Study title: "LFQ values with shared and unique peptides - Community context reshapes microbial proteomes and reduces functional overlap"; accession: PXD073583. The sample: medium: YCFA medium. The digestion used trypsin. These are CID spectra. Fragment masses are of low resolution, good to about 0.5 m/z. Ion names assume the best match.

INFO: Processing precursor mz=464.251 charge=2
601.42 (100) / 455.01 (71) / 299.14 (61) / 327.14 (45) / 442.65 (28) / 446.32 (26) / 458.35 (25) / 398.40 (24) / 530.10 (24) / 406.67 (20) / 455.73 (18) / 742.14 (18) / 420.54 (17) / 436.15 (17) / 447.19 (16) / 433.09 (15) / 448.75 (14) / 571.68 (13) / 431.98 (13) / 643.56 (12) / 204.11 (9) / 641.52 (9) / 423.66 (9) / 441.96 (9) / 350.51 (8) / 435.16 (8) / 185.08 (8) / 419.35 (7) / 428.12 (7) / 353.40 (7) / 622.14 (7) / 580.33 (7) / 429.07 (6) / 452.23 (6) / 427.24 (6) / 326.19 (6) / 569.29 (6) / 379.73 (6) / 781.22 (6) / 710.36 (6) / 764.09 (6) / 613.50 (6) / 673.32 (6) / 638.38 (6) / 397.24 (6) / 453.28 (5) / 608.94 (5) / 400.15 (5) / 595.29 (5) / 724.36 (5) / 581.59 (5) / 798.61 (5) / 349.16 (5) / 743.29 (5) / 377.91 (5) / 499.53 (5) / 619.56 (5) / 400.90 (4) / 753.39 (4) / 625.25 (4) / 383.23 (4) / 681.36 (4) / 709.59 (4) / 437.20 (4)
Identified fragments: y2 at 204.11, y6 at 601.42, b2 at 327.14, b5 at 625.25, b6 at 724.36, a2 at 299.14, a7 at 753.39, parent-H2O++ at 455.01
Top hit: YYANIVGK - 95%
Modifications: none; Matched intensity: 36%; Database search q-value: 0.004; Protein: Flavorubredoxin (SAMN02745229_00510, A0A1M5T8L8); Protein positions: 197-204; Taxon: Butyrivibrio fibrisolvens; Order not fixed by the main ion series: A3-I5, G7-K8